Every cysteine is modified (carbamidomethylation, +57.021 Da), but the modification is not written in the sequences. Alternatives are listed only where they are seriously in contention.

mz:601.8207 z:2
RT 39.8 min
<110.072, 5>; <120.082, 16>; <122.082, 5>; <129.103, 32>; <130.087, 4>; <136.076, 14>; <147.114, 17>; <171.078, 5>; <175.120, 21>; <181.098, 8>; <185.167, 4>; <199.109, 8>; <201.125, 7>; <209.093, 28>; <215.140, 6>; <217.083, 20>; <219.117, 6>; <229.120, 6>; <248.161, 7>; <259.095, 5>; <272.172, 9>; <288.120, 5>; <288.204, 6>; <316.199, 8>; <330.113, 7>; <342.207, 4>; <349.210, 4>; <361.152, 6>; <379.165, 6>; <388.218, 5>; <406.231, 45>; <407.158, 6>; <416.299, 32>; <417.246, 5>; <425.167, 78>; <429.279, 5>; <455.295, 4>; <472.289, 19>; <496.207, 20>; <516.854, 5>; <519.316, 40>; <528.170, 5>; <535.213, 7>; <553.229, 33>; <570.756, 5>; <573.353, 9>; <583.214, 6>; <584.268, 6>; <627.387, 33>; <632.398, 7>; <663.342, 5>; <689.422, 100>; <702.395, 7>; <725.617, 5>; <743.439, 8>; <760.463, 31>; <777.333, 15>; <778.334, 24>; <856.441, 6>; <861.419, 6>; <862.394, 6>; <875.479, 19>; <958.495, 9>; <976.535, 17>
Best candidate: EPTDAGILGTTK
Probability correct: 99%
Other contenders: none close
Molecular formula: C51H87N13O20; Monoisotopic mass: 1201.6190 Da; Precursor mass error: +6.5 ppm; Bonds covered: 10 of 11; Protein match: Melanoma-associated antigen D2 (MAGED2, Q9UNF1); Protein positions: 353-364; Species: Homo sapiens; Neutral mass: 1201.627 Da; Residues the ladder does not order: E1-P2
Assignments:
<110.072, 5> unassigned; <120.082, 16> unassigned; <122.082, 5> unassigned; <129.103, 32> y1-H2O+; <130.087, 4> y1-NH3+; <136.076, 14> unassigned; <147.114, 17> y1+; <171.078, 5> unassigned; <175.120, 21> unassigned; <181.098, 8> unassigned; <185.167, 4> unassigned; <199.109, 8> a2+; <201.125, 7> unassigned; <209.093, 28> b2-H2O+; <215.140, 6> unassigned; <217.083, 20> internal TD; <219.117, 6> unassigned; <229.120, 6> unassigned; <248.161, 7> y2+; <259.095, 5> unassigned; <272.172, 9> unassigned; <288.120, 5> internal TDA; <288.204, 6> unassigned; <316.199, 8> unassigned; <330.113, 7> unassigned; <342.207, 4> unassigned; <349.210, 4> y3+; <361.152, 6> unassigned; <379.165, 6> unassigned; <388.218, 5> y4-H2O+; <406.231, 45> y4+; <407.158, 6> unassigned; <416.299, 32> unassigned; <417.246, 5> unassigned; <425.167, 78> b4-H2O+; <429.279, 5> unassigned; <455.295, 4> unassigned; <472.289, 19> unassigned; <496.207, 20> b5-H2O+; <516.854, 5> unassigned; <519.316, 40> y5+; <528.170, 5> unassigned; <535.213, 7> unassigned; <553.229, 33> b6-H2O+; <570.756, 5> unassigned; <573.353, 9> unassigned; <583.214, 6> unassigned; <584.268, 6> unassigned; <627.387, 33> unassigned; <632.398, 7> y6+; <663.342, 5> unassigned; <689.422, 100> y7+; <702.395, 7> unassigned; <725.617, 5> unassigned; <743.439, 8> y8-NH3+; <760.463, 31> y8+; <777.333, 15> unassigned; <778.334, 24> unassigned; <856.441, 6> unassigned; <861.419, 6> unassigned; <862.394, 6> unassigned; <875.479, 19> y9+; <958.495, 9> unassigned; <976.535, 17> y10+

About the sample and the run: Origin (species): Homo sapiens. Precursors were fragmented using HCD.